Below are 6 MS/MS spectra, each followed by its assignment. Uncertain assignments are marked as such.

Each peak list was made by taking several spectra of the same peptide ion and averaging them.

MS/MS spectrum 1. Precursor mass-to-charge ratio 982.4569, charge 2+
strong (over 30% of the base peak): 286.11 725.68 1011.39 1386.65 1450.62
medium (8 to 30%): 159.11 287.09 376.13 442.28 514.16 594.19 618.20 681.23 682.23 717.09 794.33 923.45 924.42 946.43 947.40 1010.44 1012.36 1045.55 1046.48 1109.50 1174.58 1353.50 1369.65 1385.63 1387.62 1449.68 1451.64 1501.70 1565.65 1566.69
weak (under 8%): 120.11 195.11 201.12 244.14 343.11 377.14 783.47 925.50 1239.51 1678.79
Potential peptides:
1) VWLDPN(+0.98)EVSEISM(+15.99)ANSR | confident
Molecular formula: C83H130N22O31S | Calculated monoisotopic mass: 1962.8993 Da | Bond coverage: 11 of 16 | Organism: Zea mays
Peak assignments:
159.11	Imm-W
244.14	y2-H2O
286.11	b2
376.13	y3
514.16	b4
594.19	y5
681.23	y6
725.68	y13(2+)
783.47	y14(2+)
794.33	y7
923.45	y8
1010.44	y9
1109.50	y10
1353.50	y12
1450.62	y13
1451.64	y13 isotope
1565.65	y14
1566.69	y14 isotope
1678.79	y15

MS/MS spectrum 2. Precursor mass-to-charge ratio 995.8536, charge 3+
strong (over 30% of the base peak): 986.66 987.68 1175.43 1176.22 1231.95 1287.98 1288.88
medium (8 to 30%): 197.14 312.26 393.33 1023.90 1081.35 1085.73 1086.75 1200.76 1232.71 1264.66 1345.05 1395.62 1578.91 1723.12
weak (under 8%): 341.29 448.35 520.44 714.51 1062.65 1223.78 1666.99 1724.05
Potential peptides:
1) VPTIILGMDVSHGSPGHSDVPSIAAVVSSR | probable
Molecular formula: C129H213N37O42S | Calculated monoisotopic mass: 2984.5390 Da | Bond coverage: 13 of 29
Peak assignments:
197.14	b2
393.33	b4-H2O
448.35	y4
520.44	b10(2+)
986.66	y10
987.68	y10 isotope
1023.90	y21(2+)
1081.35	y22(2+)
1085.73	y11
1086.75	y11 isotope
1175.43	y24(2+)
1200.76	y12
1231.95	y25(2+)
1287.98	y26(2+) or y13
1345.05	y27(2+)
1395.62	y28(2+)
1578.91	y16
1723.12	y18
1724.05	y18 isotope

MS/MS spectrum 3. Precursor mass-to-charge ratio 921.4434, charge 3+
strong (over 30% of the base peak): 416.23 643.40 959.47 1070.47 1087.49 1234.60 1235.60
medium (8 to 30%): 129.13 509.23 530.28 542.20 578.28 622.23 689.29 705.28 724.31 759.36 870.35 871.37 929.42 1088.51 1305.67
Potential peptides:
1) YTDLETFVESNSAAFQSDNNLGLVK | probable
Molecular formula: C121H184N30O44 | Calculated monoisotopic mass: 2761.3083 Da | Bond coverage: 9 of 24
Peak assignments:
129.13	y1-H2O
416.23	y4
622.23	b5
643.40	y6
689.29	y13(2+)
705.28	b6-H2O
870.35	b7
959.47	y9
1087.49	y10
1088.51	y10 isotope
1234.60	y11
1235.60	y11 isotope
1305.67	y12

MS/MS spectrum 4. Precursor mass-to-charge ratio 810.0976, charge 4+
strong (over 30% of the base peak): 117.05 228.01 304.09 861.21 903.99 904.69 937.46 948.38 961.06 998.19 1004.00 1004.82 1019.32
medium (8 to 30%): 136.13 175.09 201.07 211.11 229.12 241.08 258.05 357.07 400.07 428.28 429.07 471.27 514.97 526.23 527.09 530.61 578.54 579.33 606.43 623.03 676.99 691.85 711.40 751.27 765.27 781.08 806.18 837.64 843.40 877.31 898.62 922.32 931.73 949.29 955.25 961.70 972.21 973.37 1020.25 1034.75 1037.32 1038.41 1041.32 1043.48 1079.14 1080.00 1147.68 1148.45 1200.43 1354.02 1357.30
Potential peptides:
1) VQEAVEAESHAQEEEAAASN(+0.98)HAAAEEEDER | possible
2) VQEAVEAESHAQ(+0.98)EEEAAASNHAAAEEEDER | possible
The peaks do not settle the modification site.
Peak assignments, assuming the first:
175.09	y1
211.11	b2-NH3
228.01	b2
304.09	y2
357.07	b3
527.09	b5
806.18	y6
837.64	y23(3+)
877.31	y7
904.69	b17(2+) or y25(3+)
937.46	y26(3+)
948.38	y8
949.29	y8 isotope
961.06	y27(3+)
1004.00	y28(3+)
1019.32	y9
1020.25	y9 isotope
1041.32	b20(2+)

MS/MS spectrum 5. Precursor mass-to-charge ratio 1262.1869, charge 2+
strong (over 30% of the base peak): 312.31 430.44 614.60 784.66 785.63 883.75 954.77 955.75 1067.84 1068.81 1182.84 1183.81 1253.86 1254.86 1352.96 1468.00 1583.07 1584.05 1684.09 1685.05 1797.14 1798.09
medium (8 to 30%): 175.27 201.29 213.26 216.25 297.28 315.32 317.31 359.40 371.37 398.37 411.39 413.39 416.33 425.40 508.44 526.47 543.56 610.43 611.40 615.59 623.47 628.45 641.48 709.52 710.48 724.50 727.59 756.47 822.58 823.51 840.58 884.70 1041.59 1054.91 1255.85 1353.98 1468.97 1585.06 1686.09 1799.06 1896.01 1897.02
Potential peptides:
1) VTNTPDVLTDDVADLAVGLAIAALR | confident
Molecular formula: C110H187N29O38 | Calculated monoisotopic mass: 2522.3592 Da | Bond coverage: 20 of 24
Peak assignments:
175.27	y1
201.29	b2
297.28	b3-H2O
315.32	b3
359.40	y3
398.37	b4-H2O
413.39	y4-NH3
416.33	b4
430.44	y4
526.47	y5-NH3
543.56	y5
610.43	b6-H2O
614.60	y6
615.59	y6 isotope
628.45	b6
709.52	b7-H2O
710.48	b7-NH3
727.59	y7 or b7
784.66	y8
785.63	y8 isotope
822.58	b8-H2O
823.51	b8-NH3
840.58	b8
883.75	y9
884.70	y9 isotope
954.77	y10
955.75	y10 isotope
1054.91	y21(2+)
1067.84	y11
1068.81	y11 isotope
1182.84	y12
1183.81	y12 isotope
1253.86	y13
1254.86	y13 isotope
1352.96	y14
1353.98	y14 isotope
1468.00	y15
1468.97	y15 isotope
1583.07	y16
1584.05	y16 isotope
1684.09	y17
1685.05	y17 isotope
1797.14	y18
1798.09	y18 isotope

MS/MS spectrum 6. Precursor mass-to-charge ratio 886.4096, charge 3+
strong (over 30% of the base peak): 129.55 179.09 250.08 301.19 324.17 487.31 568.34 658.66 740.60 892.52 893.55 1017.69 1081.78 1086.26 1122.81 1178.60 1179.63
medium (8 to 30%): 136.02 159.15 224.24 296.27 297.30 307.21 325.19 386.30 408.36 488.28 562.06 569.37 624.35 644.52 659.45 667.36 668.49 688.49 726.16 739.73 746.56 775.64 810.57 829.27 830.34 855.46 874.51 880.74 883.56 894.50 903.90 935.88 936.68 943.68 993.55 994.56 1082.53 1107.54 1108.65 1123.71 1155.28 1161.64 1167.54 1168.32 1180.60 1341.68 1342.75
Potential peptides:
1) WHYHWASPLHYAN(+0.98)TPQVC(+57.02)NFK | probable
2) WHYHWASPLHYANTPQ(+0.98)VC(+57.02)NFK | unlikely
The peaks do not settle the modification site.
Molecular formula: C125H165N33O31S | Calculated monoisotopic mass: 2656.2070 Da | Bond coverage: 13 of 20
Peak assignments, assuming the first:
136.02	Imm-Y
159.15	Imm-W
296.27	a2
324.17	b2
408.36	y3
487.31	b3
568.34	y4
624.35	b4
658.66	b10(2+)
667.36	y5
740.60	y12(2+)
775.64	b12(2+)
810.57	b5
874.51	y7-H2O or b14-H2O(2+)
883.56	b14(2+)
892.52	y7
993.55	y8
994.56	y8 isotope
1017.69	y17(2+)
1086.26	y18(2+)
1108.65	y9
1161.64	y10-H2O or b9-NH3
1167.54	y19(2+)
1178.60	b9
1179.63	y10
1180.60	y10 isotope
1342.75	y11

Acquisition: This sample is of Zea mays origin. Fragmentation was done with HCD. Fragment tolerance: 0.5 m/z.